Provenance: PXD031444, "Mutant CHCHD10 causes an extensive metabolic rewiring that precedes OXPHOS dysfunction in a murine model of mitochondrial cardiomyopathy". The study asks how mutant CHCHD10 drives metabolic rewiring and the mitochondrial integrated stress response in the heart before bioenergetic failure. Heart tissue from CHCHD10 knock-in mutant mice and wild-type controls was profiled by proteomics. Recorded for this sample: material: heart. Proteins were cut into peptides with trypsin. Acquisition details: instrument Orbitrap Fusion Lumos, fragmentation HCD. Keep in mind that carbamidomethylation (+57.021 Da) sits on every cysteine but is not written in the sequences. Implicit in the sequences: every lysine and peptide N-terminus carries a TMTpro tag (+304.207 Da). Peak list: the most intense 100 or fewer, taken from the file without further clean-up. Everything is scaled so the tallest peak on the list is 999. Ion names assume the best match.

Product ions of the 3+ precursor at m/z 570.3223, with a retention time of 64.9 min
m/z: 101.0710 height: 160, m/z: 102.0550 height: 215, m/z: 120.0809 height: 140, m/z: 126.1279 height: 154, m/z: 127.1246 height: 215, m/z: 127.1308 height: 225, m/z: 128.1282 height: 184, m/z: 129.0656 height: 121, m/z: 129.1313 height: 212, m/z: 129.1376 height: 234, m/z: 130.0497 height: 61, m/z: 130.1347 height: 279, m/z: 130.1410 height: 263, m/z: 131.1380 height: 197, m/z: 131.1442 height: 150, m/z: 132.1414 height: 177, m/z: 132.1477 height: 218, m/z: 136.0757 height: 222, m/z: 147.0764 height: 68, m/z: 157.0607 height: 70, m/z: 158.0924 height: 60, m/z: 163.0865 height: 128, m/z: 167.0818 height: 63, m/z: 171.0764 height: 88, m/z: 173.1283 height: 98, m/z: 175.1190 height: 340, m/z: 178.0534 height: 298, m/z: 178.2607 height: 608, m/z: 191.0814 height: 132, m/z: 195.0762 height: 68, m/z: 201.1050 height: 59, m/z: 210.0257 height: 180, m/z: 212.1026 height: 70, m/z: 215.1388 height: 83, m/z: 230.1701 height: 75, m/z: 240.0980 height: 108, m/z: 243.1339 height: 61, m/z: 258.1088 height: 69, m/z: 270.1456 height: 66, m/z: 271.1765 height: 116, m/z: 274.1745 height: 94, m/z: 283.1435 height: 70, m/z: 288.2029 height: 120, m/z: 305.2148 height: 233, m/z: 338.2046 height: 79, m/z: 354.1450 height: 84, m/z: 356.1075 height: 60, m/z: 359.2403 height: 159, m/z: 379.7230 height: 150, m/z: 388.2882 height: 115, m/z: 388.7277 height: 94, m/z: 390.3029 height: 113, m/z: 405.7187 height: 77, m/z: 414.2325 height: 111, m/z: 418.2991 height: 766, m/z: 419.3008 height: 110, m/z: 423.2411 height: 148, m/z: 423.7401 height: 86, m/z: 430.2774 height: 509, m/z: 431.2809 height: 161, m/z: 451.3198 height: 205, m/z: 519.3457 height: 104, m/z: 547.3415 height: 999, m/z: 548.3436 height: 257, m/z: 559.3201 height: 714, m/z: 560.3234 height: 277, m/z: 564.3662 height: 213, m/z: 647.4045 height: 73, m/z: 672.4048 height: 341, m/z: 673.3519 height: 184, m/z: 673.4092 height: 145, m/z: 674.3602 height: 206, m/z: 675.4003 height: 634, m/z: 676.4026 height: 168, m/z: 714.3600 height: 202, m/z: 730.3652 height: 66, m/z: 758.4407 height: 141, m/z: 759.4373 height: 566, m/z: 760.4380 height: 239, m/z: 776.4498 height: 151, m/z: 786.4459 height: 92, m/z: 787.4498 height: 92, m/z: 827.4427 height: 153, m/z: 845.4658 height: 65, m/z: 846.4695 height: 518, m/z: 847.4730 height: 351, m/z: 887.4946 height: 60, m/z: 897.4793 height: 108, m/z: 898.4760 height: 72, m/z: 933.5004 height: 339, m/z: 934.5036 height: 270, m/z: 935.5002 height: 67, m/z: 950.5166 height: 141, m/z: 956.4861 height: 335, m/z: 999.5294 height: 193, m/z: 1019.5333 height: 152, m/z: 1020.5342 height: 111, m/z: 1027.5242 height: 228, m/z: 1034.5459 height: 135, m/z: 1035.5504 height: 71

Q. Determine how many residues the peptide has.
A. A total of 13 residues.

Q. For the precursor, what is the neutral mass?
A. The neutral mass is 1707.945 Da, from (m/z − 1.00728) × 3.

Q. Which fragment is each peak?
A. 175.1190 (y(1)); 288.2029 (y(2)); 359.2403 (y(3)); 430.2774 (y(4)); 559.3201 (y(5)); 672.4048 (y(6)); 759.4373 (y(7)); 846.4695 (y(8)); 933.5004 (y(9)); 1034.5459 (y(10)); 418.2991 (b(1)); 547.3415 (b(2)); 675.4003 (b(3)); 776.4498 (b(4)); 950.5166 (b(6)); 158.0924 (y(1)-NH3); 271.1765 (y(2)-NH3); 758.4407 (b(4)-H2O); 845.4658 (b(5)-H2O); 1019.5333 (b(7)-H2O); 390.3029 (a(1)); 519.3457 (a(2)); 647.4045 (a(3)); 215.1388 (int LE-CO); 240.0980 (int EQ-H2O); 243.1339 (int LE); 258.1088 (int EQ); 101.0710 (Q immonium); 102.0550 (E immonium); 305.2148 (intact tag); 126.1279 (reporter); 127.1246 (reporter); 127.1308 (reporter); 128.1282 (reporter); 129.1313 (reporter); 129.1376 (reporter); 130.1347 (reporter); 130.1410 (reporter); 131.1380 (reporter); 131.1442 (reporter); 132.1414 (reporter); 132.1477 (reporter); 419.3008 (b(1) iso1); 431.2809 (y(4) iso1); 548.3436 (b(2) iso1); 560.3234 (y(5) iso1); 673.4092 (y(6) iso1); 676.4026 (b(3) iso1); 760.4380 (y(7) iso1); 847.4730 (y(8) iso1); 934.5036 (y(9) iso1); 935.5002 (y(9) iso2); 1020.5342 (b(7)-H2O iso1); 1035.5504 (y(10) iso1)

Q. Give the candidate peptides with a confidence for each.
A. LEQTSSSLEAALR - fairly high, 90%

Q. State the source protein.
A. Caskin-2 (Caskin2, Q8VHK1), residues 1147 to 1159.